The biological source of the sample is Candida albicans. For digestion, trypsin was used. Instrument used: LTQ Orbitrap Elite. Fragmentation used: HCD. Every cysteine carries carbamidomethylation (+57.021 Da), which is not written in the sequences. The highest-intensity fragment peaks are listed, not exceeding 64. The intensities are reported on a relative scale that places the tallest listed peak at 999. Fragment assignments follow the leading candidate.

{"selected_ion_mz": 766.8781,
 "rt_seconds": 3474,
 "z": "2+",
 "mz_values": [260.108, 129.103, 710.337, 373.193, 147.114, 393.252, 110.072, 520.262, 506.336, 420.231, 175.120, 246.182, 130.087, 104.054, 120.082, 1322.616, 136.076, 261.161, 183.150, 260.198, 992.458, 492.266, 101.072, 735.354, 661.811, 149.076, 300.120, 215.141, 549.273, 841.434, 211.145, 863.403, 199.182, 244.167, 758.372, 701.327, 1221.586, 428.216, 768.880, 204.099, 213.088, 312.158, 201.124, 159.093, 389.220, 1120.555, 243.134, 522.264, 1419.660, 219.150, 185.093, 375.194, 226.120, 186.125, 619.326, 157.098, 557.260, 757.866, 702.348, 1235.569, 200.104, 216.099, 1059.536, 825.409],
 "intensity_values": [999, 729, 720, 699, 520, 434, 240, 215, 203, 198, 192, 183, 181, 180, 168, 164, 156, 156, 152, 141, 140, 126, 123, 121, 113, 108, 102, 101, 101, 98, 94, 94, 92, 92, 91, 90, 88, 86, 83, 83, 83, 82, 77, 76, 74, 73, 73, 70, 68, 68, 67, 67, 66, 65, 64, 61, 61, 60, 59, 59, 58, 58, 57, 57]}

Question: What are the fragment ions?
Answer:
ion	m/z
imm(Q)	101.072
y1-18	129.103
y1-17	130.087
y1	147.114
imm(W)	159.093
a2	183.150
b2	211.145
y2	260.198
internal-PSD	300.120
y3	420.231
internal-PSDK	428.216
y4	549.273
internal-PSDKE	557.260
y10^2+	661.811
y11-18^2+	701.327
y11^2+	710.337
y5	735.354
p-18^2+	757.866
p-17^2+	758.372
y7	992.458
y8	1120.555
y9	1235.569
y10	1322.616
y11	1419.660

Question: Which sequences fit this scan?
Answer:
- IPSDKEQWECLK, probability 99%

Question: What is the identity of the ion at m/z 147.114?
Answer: m/z 147.114, ion y1, the last residue (K), charge 1+.

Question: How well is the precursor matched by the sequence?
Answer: The calculated m/z equals 766.8743; accordingly, the error equals +4.9 ppm.

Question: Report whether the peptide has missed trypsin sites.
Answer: missed=1; after K5.